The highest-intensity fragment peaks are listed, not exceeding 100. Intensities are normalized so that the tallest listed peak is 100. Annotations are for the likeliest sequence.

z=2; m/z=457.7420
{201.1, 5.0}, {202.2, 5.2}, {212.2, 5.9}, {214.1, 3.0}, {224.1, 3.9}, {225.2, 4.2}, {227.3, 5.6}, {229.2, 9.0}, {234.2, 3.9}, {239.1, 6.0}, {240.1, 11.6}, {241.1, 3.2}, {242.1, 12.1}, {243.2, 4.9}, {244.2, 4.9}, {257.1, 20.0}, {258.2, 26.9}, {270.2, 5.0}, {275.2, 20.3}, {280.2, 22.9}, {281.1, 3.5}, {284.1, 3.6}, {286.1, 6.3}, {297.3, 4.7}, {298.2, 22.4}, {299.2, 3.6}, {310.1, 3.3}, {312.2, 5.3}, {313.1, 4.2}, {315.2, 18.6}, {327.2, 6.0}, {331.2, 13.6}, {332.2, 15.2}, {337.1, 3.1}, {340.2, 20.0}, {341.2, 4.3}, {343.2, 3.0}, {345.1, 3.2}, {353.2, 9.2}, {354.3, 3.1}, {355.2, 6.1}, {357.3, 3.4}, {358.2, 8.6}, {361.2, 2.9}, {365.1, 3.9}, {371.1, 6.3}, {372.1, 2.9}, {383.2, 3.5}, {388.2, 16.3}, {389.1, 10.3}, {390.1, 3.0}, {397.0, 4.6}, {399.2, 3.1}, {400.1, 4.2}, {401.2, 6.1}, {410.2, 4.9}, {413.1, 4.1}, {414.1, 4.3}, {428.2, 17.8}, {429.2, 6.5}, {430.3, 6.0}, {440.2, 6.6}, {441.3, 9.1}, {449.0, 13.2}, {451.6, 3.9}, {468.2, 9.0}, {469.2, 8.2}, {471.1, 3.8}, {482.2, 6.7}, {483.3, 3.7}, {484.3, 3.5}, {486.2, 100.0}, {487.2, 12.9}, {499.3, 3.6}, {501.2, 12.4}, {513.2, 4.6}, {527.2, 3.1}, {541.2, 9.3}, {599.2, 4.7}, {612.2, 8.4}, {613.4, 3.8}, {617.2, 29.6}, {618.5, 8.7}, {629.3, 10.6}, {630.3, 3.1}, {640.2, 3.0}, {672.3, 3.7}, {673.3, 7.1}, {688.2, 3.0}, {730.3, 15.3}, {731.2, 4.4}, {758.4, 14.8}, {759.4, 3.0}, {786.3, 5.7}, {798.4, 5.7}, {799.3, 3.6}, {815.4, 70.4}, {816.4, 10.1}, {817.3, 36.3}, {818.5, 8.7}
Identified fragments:
- y2-H2O, 257.1
- a3, 270.2
- y2, 275.2
- b3-H2O, 280.2
- b3, 298.2
- y3, 332.2
- y4, 389.1
- y4 iso1, 390.1
- y5, 486.2
- y5 iso1, 487.2
- y6, 617.2
- b7, 640.2
- y7, 730.3
- y7 iso1, 731.2
- y8, 817.3
- y8 iso1, 818.5
Shortlist: {"PSIMPGGQK": 0.99}
PTMs: none
Monoisotopic mass: 913.4691 Da
Error: +0.3 ppm
From protein: 6-phosphogluconate dehydrogenase, NADP(+)-dependent, decarboxylating (gndA, P80859)
Location: 138-146
Taxon: Bacillus subtilis
Termini: one end was not made by the enzyme
Order taken from the database: Q8-K9

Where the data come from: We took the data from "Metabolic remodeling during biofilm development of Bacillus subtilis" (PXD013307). This sample is of Bacillus subtilis subsp. subtilis NCIB 3610 = ATCC 6051 = DSM 10 origin. Experimental condition: strain: NCIB 3610; material: pellicle biofilm cells; time: 32 h. The sample was digested using trypsin. Peptides were fragmented with HCD. The fragment scans are low resolution (about ±0.5 m/z).